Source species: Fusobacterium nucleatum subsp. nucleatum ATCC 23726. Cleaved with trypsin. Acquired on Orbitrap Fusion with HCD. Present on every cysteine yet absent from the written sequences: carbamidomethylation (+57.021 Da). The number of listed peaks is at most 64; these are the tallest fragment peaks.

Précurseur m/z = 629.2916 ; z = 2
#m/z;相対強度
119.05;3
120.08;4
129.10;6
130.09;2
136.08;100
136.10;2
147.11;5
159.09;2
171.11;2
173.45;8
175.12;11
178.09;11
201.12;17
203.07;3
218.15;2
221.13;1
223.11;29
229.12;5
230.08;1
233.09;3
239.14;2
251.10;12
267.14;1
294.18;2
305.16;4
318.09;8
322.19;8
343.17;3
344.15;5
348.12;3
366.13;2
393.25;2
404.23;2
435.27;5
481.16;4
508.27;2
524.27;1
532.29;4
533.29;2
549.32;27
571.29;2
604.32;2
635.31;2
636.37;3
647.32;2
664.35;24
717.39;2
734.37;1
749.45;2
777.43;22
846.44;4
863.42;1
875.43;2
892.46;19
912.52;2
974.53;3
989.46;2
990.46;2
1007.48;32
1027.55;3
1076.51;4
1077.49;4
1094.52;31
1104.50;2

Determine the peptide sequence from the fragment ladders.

The 2+ precursor ion, m/z 629.2916, has neutral mass 1256.569 Da.

Take water plus a proton (19.018) as the start and read the y series from the C-terminus:
y1 175.12: +156.10 = R
y2 322.19: +147.07 = F
y3 435.27: +113.08 = L/I
y4 549.32: +114.05 = N
y5 664.35: +115.03 = D
y6 777.43: +113.08 = L/I
y7 892.46: +115.03 = D
y8 1007.48: +115.02 = D
y9 1094.52: +87.04 = S
Subtract the last y ion from the whole peptide (MH+): 163.06 = Y

For the b series, read from the N-terminus and start from a proton (1.007):
b2 251.10: +250.09 = a gap, perhaps S + Y
b3 366.13: +115.03 = D
b4 481.16: +115.03 = D

Peptide: YSDDLDNLFR | calculated mass: 1256.567 Da. The masses do not tell L from I, so that choice is not read from the ladders.

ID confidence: high
Marked peaks:
y1 175.12
y2 322.19
y3 435.27
y4 549.32
y5 664.35
y6 777.43
y7 892.46
y8 1007.48
y9 1094.52
b2 251.10
b3 366.13
b4 481.16
y2-NH3 305.16
y4-NH3 532.29
y5-NH3 647.32
y7-NH3 875.43
y8-NH3 990.46
y9-H2O 1076.51
y9-NH3 1077.49
b2-H2O 233.09
b3-H2O 348.12
a2 223.11
int. SD 203.07
int. DN 230.08
int. SDD 318.09
imm. F 120.08
imm. Y 136.08
Looks chimeric with: DIDYLKDVFK (2+), giving y1 147.11, b2 229.12, y2 294.18, b3 344.15, y3 393.25, b7 863.42, y7 912.52, y8 1027.55